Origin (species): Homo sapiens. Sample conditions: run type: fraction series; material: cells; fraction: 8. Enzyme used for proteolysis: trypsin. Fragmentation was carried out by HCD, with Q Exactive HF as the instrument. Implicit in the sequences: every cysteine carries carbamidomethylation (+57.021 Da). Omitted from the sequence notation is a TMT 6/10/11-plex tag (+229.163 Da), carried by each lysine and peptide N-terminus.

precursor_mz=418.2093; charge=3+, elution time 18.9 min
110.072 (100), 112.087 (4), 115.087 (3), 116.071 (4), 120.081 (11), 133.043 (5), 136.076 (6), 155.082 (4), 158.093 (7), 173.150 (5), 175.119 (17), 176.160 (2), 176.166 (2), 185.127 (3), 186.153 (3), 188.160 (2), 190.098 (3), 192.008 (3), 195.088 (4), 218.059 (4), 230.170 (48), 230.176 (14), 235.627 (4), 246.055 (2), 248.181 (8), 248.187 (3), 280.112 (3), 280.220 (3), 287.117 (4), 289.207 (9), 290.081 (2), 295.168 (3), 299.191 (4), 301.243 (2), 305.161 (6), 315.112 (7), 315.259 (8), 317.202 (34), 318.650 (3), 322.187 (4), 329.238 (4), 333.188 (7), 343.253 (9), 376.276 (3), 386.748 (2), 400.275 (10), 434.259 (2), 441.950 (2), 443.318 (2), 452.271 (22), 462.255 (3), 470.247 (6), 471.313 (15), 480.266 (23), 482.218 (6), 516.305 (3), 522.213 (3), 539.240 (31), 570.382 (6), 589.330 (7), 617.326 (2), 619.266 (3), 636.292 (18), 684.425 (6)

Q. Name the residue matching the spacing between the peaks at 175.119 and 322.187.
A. Measured gap 147.068 versus residue mass 147.068: a match to phenylalanine (F).

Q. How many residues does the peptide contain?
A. The peptide has 8 residues.

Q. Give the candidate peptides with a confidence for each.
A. SYHPGCFR
Match confidence: 99%

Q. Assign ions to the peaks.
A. 110.072 = imm H; 112.087 = imm R-17; 120.081 = imm F; 133.043 = imm C(cam); 136.076 = imm Y; 155.082 = internal PG; 158.093 = y1-17; 175.119 = y1; 218.059 = internal GC; 230.170 = intact tag; 289.207 = a1; 305.161 = y2-17; 315.112 = internal PGC; 317.202 = b1; 318.650 = y5^2; 322.187 = y2; 452.271 = a2; 462.255 = b2-18; 480.266 = b2; 482.218 = y3; 522.213 = y4-17; 539.240 = y4; 589.330 = a3; 617.326 = b3; 619.266 = y5-17; 636.292 = y5

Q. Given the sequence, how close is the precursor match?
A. The error is +3.1 ppm, given a calculated m/z of 418.2080.

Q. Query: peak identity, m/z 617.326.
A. m/z 617.326: b3, the first 3 residues (SYH), charge 1+.